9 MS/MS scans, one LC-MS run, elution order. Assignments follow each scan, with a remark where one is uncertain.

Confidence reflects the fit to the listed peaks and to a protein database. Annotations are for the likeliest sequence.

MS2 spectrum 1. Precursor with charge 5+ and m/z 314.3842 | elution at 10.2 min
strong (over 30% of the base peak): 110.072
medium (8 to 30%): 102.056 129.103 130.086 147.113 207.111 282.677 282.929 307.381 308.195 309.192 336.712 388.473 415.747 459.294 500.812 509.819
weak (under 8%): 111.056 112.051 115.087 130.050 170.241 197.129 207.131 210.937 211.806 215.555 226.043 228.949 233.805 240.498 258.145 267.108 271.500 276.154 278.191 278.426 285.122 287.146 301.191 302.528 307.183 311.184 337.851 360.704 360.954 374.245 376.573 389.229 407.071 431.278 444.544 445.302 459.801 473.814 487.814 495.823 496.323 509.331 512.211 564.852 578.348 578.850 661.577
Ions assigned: 147.113 y1, 276.154 y2, 207.111 y3++, 374.245 b6++, 459.294 b8++, 509.819 b9++, 578.348 b10++, 129.103 y1-H2O, 130.086 y1-NH3, 258.145 y2-H2O, 500.812 b9-H2O++, 267.108 int(HE), 102.056 imm(E), 110.072 imm(H), 578.850 b10++ isotope
Best hit: HARRIILGTHHEK
Match probability: 0.65
Other possibilities: none of these - 0.35

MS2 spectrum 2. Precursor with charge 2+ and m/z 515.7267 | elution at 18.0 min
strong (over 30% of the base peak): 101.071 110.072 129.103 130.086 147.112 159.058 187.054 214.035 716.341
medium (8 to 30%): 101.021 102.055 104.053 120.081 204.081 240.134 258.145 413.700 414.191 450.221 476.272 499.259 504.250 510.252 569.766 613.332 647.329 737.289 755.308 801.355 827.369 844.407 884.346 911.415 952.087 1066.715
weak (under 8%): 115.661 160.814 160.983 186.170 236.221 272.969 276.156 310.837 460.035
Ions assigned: nothing assigned
Best hit: not identified

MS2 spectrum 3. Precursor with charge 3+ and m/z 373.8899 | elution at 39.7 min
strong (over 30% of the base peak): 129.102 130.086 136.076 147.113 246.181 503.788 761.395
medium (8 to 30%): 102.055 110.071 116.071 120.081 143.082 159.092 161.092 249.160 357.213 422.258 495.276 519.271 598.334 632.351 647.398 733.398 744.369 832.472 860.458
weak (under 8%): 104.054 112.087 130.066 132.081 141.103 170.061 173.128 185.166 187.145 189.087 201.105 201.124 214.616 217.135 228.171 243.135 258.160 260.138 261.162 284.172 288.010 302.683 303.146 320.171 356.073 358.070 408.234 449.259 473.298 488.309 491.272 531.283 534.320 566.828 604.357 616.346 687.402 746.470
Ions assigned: 147.113 y1, 246.181 y2, 488.309 y4, 687.402 y6, 422.258 y7++, 503.788 y8++, 217.135 b3++, 632.351 b5, 129.102 y1-H2O, 130.086 y1-NH3, 228.171 y2-H2O, 357.213 y3-H2O, 495.276 y8-NH3++, 249.160 a2, 604.357 a5, 243.135 int(LE), 320.171 int(YR), 519.271 int(YRAQ), 102.055 imm(E), 112.087 imm(R-NH3), 136.076 imm(Y)
Best hit: LYRAQLEVK
Match probability: 0.95
Protein's organism: Mus musculus

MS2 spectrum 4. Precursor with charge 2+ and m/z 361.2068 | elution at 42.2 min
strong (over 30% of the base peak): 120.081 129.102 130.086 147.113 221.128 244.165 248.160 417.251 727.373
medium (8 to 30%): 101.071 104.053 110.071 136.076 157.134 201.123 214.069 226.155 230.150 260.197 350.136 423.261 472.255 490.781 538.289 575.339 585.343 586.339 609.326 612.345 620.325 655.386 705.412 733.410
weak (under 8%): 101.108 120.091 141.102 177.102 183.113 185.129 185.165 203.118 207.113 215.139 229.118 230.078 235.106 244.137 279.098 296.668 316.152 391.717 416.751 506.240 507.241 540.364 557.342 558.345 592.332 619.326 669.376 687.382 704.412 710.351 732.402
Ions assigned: nothing assigned
Best hit: no confident match

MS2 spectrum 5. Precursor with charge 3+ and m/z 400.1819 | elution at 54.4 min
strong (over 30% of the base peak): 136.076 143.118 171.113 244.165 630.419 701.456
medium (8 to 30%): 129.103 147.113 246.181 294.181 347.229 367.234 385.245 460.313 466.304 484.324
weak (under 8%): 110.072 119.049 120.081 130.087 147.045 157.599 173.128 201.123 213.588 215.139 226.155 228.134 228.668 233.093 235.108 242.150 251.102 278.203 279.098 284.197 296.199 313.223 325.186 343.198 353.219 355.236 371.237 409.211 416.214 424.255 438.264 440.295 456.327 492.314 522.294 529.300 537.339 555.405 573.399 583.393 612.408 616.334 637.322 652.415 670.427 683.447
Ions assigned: nothing assigned
Best hit: not identified

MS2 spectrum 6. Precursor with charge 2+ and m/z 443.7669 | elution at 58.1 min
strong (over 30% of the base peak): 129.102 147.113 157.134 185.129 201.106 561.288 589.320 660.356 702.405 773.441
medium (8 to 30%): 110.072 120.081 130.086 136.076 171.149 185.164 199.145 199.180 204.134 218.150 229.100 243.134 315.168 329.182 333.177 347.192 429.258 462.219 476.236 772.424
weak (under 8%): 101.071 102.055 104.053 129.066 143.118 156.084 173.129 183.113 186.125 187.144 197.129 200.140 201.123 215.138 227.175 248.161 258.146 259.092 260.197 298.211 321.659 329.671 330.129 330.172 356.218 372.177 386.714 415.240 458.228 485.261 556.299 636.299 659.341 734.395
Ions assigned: 147.113 y1, 218.150 y2, 347.192 y3, 476.236 y4, 589.320 y5, 702.405 y6, 773.441 y7, 185.129 b2, 298.211 b3, 129.102 y1-H2O, 130.086 y1-NH3, 200.140 y2-H2O, 201.123 y2-NH3, 329.182 y3-H2O, 458.228 y4-H2O, 157.134 a2, 199.180 int(LL-CO), 215.138 int(LE-CO), 227.175 int(LL), 243.134 int(LE), 259.092 int(EE), 330.129 int(EEA), 356.218 int(LLE), 372.177 int(LEE), 485.261 int(LLEE), 102.055 imm(E)
Best hit: IALLEEAK
Match probability: 0.98

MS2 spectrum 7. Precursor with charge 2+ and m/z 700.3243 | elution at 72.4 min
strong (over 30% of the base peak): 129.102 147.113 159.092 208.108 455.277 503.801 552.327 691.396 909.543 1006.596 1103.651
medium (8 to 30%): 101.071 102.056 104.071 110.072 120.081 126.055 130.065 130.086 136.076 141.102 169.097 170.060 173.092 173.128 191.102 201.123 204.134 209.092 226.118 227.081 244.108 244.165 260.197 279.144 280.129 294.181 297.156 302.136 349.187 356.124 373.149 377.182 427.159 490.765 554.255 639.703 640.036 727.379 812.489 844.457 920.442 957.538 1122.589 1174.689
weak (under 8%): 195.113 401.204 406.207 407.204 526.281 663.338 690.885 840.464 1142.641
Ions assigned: nothing assigned
Best hit: no reliable match
Some peaks fit a peptide that may have been co-isolated: QPAPPPPLEAAALK (2+, m/z 700.41): 147.113 y1, 226.118 b2, 260.197 y2, 297.156 b3, 812.489 y8, 909.543 y9, 1006.596 y10, 1103.651 y11, 1174.689 y12

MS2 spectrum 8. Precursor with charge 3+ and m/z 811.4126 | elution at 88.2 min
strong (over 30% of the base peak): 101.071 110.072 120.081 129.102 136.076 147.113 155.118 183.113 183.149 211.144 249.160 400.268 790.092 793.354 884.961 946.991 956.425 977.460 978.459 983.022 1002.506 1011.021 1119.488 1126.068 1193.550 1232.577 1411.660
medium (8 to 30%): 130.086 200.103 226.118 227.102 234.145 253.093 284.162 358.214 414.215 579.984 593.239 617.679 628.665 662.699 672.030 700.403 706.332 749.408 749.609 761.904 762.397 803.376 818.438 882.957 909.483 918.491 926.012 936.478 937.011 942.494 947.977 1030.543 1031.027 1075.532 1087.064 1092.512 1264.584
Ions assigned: nothing assigned
Best hit: no confident match
Some peaks fit a peptide that may have been co-isolated: YLHDLGIVHRDLKPENLLYYSLDEDSK (4+, m/z 812.17): 147.113 y1, 234.145 y2, 414.215 b3, 593.239 y5, 793.354 y7, 956.425 y8, 1119.488 y9

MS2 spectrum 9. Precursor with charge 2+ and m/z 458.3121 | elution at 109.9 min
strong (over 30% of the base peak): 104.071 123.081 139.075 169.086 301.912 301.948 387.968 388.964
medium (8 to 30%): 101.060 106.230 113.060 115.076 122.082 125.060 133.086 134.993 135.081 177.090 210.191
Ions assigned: nothing assigned
Best hit: no confident match

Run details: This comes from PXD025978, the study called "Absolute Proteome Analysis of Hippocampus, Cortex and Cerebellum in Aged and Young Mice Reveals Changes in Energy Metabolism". The sample comes from Mus musculus. Label-free total protein approach proteomics comparing young (1 month) and aged (22 month) mouse brains. Hippocampus, frontal cortex and cerebellum from five animals per age group were analysed to assess age-related changes in energy metabolism and neurotransmission proteins. Brain regions lysed in SDS; MED FASP digestion with LysC then trypsin without cysteine alkylation; LC-MS/MS on Q Exactive HF; MaxQuant analysis with total protein approach quantification. Recorded for this sample: strain: C57BL/10J; extract: SDS lysate, MED FASP LysC and trypsin digest. Peptides were generated by digestion with trypsin. Recorded with HCD fragmentation (instrument: Q Exactive HF).